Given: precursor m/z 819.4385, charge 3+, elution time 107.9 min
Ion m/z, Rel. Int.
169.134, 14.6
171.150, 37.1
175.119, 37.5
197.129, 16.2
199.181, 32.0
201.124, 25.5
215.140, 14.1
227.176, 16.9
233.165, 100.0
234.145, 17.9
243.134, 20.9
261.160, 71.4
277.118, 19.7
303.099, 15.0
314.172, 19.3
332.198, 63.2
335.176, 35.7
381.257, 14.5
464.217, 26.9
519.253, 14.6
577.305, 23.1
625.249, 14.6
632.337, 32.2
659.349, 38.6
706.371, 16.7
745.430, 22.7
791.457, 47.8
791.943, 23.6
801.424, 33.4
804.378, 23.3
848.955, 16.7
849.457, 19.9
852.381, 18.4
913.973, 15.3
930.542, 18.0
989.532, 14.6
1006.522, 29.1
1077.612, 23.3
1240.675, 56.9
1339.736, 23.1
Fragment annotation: 175.119 (y1) | 519.253 (y4) | 632.337 (y5) | 745.430 (y6) | 791.943 (y12++) | 848.955 (y13++) | 1006.522 (y15++) | 261.160 (b2) | 332.198 (b3) | 233.165 (a2) | 849.457 (y13++ M+1)
Best match: FIALWENNKVYFK[Carboxymethyl]ILNTER [40%]; or FIALWENNK[Carboxymethyl]VYFKILNTER [30%]
Neutral mass: 2455.294 Da

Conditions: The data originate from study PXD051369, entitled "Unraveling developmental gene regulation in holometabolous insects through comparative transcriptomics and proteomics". The sample was sourced from Bombyx mori. Recorded for this sample: material: whole animal; time: egg, freshly laid (white); stage: egg. Proteins were cut into peptides with trypsin. Precursors were fragmented using HCD; instrument: Orbitrap Exploris 480.